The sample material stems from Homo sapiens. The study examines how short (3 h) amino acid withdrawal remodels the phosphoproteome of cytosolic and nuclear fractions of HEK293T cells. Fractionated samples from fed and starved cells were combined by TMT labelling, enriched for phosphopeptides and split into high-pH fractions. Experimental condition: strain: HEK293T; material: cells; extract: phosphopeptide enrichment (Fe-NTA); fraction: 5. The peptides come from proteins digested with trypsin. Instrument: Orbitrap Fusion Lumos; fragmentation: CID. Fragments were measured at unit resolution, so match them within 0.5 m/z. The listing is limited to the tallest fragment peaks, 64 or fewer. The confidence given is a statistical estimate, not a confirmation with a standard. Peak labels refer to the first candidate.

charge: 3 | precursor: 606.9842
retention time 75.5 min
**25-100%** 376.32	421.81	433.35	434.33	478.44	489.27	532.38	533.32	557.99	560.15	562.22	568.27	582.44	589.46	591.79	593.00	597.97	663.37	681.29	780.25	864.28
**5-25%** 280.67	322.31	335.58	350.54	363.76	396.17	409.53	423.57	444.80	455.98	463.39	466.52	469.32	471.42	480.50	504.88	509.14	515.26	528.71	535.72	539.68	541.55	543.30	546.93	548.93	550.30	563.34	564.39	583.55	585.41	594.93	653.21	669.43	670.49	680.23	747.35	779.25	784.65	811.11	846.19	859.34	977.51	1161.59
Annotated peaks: 376.32 y1; 670.49 y3; 977.51 y6; 681.29 y11++; 421.81 b8++; 546.93 b10++; 471.42 y2-H2O; 489.27 y2 or y6++; 539.68 y7++ or y8-H3PO4++
Likeliest peptide: [TMT6plex]-SAAAGGPTSYGT[Phospho]LK[TMT6plex]
ID confidence: low, 55%
Neutral mass: 1817.931 Da